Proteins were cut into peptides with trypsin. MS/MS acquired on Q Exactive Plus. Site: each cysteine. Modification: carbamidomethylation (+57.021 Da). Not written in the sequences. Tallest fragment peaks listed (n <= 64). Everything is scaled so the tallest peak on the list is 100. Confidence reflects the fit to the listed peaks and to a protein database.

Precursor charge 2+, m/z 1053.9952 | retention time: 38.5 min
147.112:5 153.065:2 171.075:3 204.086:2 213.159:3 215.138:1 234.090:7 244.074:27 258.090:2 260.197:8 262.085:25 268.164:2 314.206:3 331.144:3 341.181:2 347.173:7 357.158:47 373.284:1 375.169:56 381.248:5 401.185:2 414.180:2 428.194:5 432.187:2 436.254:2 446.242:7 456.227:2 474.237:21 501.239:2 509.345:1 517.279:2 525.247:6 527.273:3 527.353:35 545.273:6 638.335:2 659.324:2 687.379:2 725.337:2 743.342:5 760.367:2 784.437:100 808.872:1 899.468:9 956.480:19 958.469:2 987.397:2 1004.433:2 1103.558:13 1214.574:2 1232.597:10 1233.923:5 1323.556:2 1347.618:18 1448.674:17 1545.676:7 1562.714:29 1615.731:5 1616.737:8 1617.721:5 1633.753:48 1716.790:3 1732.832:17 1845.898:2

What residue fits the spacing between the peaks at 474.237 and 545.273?
The peaks are 71.036 apart, matching alanine (A) with residue mass 71.037.

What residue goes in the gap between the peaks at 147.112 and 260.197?
It works out to 113.085, which fits leucine or isoleucine (L/I) (residue mass 113.084).

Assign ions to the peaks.
147.112 -> y1 +K; 260.197 -> y2 +I; 373.284 -> y3 +I; 527.353 -> y5 +PG; 687.379 -> y6 +C; 784.437 -> y7 +P; 899.468 -> y8 +D; 956.480 -> y9 +G; 1103.558 -> y10 +F; 1232.597 -> y11 +E; 1347.618 -> y12 +D; 1448.674 -> y13 +T; 1562.714 -> y14 +N; 1633.753 -> y15 +A; 1732.832 -> y16 +V; 1845.898 -> y17 +I; 262.085 -> b2 +CT; 375.169 -> b3 +I; 474.237 -> b4 +V; 545.273 -> b5 +A; 659.324 -> b6 +N; 760.367 -> b7 +T; 1004.433 -> b9 +DE; 1323.556 -> b12 +FGD; 1214.574 -> y11-H2O; 1545.676 -> y14-NH3; 1615.731 -> y15-H2O; 1616.737 -> y15-NH3; 808.872 -> y15-NH3²⁺; 244.074 -> b2-H2O; 357.158 -> b3-H2O; 456.227 -> b4-H2O; 527.273 -> b5-H2O; 743.342 -> b7-NH3; 987.397 -> b9-NH3; 234.090 -> a2; 347.173 -> a3; 446.242 -> a4; 517.279 -> a5; 213.159 -> int(IV); 215.138 -> int(TI); 258.090 -> int(PC); 268.164 -> int(PGI); 314.206 -> int(TIV); 381.248 -> int(PGII); 428.194 -> int(CPGI); 525.247 -> int(PCPGI); 638.335 -> int(PCPGII)

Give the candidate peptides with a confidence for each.
CTIVANTDEFGDPCPGIIK
Confidence: 99%
Alternatives: none found

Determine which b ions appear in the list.
b2, b3, b4, b5, b6, b7, b9 and b12.